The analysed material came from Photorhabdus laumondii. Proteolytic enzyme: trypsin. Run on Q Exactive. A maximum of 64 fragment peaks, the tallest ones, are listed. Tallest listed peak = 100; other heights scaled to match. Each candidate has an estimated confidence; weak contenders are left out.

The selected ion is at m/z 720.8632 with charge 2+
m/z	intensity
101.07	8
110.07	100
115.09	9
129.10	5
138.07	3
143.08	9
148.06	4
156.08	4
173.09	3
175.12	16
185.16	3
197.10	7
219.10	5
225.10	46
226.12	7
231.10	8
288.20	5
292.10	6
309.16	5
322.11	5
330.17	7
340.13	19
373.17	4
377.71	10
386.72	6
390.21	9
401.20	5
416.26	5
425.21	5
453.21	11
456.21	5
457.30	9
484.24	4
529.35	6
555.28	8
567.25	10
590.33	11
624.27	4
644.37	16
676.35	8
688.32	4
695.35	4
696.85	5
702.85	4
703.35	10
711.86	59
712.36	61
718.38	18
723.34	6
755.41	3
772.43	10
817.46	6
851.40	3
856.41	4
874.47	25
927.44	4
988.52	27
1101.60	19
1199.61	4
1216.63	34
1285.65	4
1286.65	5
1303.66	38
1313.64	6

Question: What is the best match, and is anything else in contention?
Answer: HSDLNGVQSLSQR, secure

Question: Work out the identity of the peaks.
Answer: immonium Q 101.07, immonium H 110.07, y1 175.12, a2 197.10, b2 225.10, b3-H2O 322.11, b3 340.13, y3 390.21, a4 425.21, b4 453.21, b5 567.25, y5 590.33, b6 624.27, a7 695.35, precursor-H2O²⁺ 711.86, precursor-NH3²⁺ 712.36, y6 718.38, b7 723.34, y7 817.46, b8 851.40, y8 874.47, y9 988.52, y10 1101.60, y11-NH3 1199.61, y11 1216.63, y12-H2O 1285.65, y12-H2O isotope 1286.65, y12 1303.66

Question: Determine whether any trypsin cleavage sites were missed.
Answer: No, none.

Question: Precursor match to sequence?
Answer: A theoretical m/z of 720.8631 puts the error at +0.1 ppm.

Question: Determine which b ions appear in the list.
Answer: b2, b3, b4, b5, b6, b7 and b8.

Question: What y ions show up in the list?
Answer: y1, y3, y5, y6, y7, y8, y9, y10, y11 and y12.